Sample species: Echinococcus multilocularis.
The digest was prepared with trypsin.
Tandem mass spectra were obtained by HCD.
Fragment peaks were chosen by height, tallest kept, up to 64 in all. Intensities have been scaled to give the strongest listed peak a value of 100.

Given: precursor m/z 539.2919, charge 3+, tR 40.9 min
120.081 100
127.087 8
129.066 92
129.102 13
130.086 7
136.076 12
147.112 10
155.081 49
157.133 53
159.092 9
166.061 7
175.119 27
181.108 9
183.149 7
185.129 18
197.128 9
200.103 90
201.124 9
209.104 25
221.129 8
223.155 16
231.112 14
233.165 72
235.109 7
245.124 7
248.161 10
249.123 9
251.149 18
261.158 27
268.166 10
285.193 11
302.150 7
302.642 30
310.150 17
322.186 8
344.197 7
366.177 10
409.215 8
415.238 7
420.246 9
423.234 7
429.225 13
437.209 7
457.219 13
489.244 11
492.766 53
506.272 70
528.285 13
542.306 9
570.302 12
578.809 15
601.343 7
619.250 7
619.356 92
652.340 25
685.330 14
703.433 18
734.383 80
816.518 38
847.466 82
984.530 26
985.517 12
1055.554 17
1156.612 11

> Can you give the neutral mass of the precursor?
Taking the proton mass 1.00728 off the m/z and then multiplying by 3 gives 1614.854 Da.

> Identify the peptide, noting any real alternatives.
GAALFTAHLDLPFSR
Assignment confidence: firm, 99%
Other contenders: none in contention

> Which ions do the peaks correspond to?
y1+ 175.119
y3+ 409.215
y4+ 506.272
y5+ 619.356
y6+ 734.383
y7+ 847.466
y8+ 984.530
y8++ 492.766
y9+ 1055.554
y9++ 528.285
y10+ 1156.612
y10++ 578.809
y11++ 652.340
b2+ 129.066
b3+ 200.103
y2-NH3+ 245.124
y4-NH3+ 489.244
y5-H2O+ 601.343
int(AL-CO) 157.133
int(AH-CO) 181.108
int(AL) 185.129
int(AH) 209.104
int(FT-CO) 221.129
int(HL-CO) 223.155
int(FT-H2O) 231.112
int(LF-CO) 233.165
int(FS) 235.109
int(FT) 249.123
int(HL) 251.149
int(LF) 261.158
int(TAH) 310.150
int(AHL) 322.186
int(HLD) 366.177
int(TAHL) 423.234
int(FTAH) 457.219
imm(F) 120.081

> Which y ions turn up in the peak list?
y1, y3, y4, y5, y6, y7, y8, y9, y10 and y11.

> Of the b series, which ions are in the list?
b2 and b3.

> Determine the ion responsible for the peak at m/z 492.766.
For m/z 492.766, the assignment is y8++: the last 8 residues (HLDLPFSR), charge 2+.

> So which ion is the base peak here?
m/z 120.081 corresponds to imm(F), i.e. the immonium ion of phenylalanine.